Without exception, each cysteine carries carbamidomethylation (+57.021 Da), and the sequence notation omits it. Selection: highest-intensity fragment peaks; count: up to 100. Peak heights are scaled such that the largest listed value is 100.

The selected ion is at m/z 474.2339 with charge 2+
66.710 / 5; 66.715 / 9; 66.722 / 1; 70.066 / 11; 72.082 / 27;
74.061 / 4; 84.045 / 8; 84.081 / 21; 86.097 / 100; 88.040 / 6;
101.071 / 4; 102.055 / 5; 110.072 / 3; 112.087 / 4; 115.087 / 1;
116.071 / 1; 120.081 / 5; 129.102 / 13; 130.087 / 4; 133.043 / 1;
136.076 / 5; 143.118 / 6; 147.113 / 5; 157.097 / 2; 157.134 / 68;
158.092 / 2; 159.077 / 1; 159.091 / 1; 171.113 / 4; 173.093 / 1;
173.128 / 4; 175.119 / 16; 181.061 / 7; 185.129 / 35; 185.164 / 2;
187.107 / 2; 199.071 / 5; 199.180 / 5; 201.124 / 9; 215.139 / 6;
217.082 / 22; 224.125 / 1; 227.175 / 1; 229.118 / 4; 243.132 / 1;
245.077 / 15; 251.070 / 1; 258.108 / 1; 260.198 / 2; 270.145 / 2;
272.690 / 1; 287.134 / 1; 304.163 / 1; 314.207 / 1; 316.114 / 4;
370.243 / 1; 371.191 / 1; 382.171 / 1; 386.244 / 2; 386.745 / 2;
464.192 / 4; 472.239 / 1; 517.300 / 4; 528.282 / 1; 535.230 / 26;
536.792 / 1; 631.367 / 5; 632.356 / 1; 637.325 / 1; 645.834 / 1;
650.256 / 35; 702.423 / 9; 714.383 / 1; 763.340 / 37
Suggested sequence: ALLDACER
ID confidence: 99%
Not ruled out: none close
PTMs: only the fixed ones
Chemical formula: C38H66N12O14S
Calculated monoisotopic mass: 946.4542 Da
Error: -1.0 ppm
Explained intensity: 60%
Backbone bonds with an ion: 6 of 7
Protein's organism: Myxococcus xanthus
Order not shown by the fragments: A1-L2
Annotated peaks:
84.045 imm E-18
86.097 imm L/I
88.040 imm D
102.055 imm E
112.087 imm R-17
133.043 imm C(cam)
157.134 a2
158.092 y1-17
175.119 y1
185.129 b2
199.180 internal LL-28
201.124 internal LD-28
227.175 internal LL
229.118 internal LD
287.134 y2-17
304.163 y2
382.171 y6^2
464.192 y3
535.230 y4
650.256 y5
763.340 y6

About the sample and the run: The sample is from Myxococcus xanthus DK 1622. The proteins had been digested by trypsin. Data were collected on Q Exactive.